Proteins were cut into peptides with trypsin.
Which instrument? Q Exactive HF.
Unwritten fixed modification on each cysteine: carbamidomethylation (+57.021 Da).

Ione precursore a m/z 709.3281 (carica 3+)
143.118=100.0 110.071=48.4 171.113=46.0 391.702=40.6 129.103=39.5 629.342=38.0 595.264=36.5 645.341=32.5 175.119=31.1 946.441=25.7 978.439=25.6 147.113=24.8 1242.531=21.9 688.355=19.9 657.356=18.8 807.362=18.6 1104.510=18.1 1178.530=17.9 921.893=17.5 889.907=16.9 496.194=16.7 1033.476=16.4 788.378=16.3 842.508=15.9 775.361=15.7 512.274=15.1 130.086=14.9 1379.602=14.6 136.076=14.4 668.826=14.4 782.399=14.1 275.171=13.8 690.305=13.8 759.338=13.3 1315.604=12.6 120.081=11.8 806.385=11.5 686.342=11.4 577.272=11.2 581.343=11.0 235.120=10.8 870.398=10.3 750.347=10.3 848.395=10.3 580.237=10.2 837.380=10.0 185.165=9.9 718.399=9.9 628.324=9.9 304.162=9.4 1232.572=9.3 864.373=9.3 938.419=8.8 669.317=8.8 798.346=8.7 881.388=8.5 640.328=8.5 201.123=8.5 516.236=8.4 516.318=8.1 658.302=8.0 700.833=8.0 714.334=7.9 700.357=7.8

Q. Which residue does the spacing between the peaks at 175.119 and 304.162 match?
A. That is a gap of 129.043, so it matches glutamate (E) (residue mass 129.043).

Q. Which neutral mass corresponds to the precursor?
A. 2124.962 Da, where the mass equals 3 times (m/z − 1.00728).

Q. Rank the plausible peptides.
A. AVLDNPHHGFSNSGIM(+15.99)EER
Reliability: 99%

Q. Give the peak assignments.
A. 175.119 = y1 | 304.162 = y2 | 580.237 = y4 | 750.347 = y6 | 837.380 = y7 | 1242.531 = y11 | 1379.602 = y12 | 690.305 = y12++ | 807.362 = y14++ | 864.373 = y15++ | 921.893 = y16++ | 978.439 = y17++ | 171.113 = b2 | 686.342 = y6-CH4SO | 1315.604 = y12-CH4SO | 658.302 = y12-CH4SO++ | 775.361 = y14-CH4SO++ | 798.346 = y14-H2O++ | 946.441 = y17-CH4SO++ | 143.118 = a2 | 110.071 = imm(H) | 120.081 = imm(F)

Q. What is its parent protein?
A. Torsin-2A (TOR2A, Q5JU69), residues 234 to 252.

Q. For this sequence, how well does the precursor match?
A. The expected m/z is 709.3288, making the error -1.0 ppm.

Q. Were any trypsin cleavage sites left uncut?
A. There are none.

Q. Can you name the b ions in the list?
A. b2.